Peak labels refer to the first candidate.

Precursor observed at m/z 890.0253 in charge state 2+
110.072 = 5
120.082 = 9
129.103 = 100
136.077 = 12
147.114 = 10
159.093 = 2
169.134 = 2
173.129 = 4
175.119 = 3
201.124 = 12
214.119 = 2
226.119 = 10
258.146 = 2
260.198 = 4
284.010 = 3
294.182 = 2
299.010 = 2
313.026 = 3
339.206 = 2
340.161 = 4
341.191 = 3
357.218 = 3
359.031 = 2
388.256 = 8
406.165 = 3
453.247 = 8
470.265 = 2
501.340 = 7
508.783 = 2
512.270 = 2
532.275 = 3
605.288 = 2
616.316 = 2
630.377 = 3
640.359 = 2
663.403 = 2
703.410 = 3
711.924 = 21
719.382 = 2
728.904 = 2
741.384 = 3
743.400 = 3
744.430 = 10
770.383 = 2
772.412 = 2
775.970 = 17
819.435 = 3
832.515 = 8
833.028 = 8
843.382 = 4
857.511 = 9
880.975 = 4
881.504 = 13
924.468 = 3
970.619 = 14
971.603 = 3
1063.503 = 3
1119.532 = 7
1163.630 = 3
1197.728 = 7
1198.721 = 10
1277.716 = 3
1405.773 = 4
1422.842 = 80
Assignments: 147.114: y(1) +K, 260.198: y(2) +I, 388.256: y(4) +GA, 501.340: y(5) +L, 630.377: y(6) +E, 744.430: y(7) +N, 857.511: y(8) +I, 1197.728: y(11) +NLL, 663.403: y(12)++ +Q, 1422.842: y(13) +P, 711.924: y(13)++, 775.970: y(14)++ +K, 832.515: y(15)++ +L, 357.218: b(3) +DLK, 129.103: y(1)-H2O, 703.410: y(13)-NH3++, 339.206: b(3)-H2O, 201.124: a(2), 881.504: precursor-NH3++, 226.119: internal-PQ, 340.161: internal-PQN, 453.247: internal-PQNL, 470.265: internal-LINE, 1198.721: y(11) 13C
Best match: DLKPQNLLINELGAIK
How sure: near certain
PTMs: none
Elemental formula: C80H139N21O24
Theoretical neutral mass: 1778.0302 Da
Bond coverage: 12 of 15
Observed mass: 1778.036 Da

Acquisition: Sample origin: Homo sapiens. The protease here was trypsin. Fragmentation mode: HCD.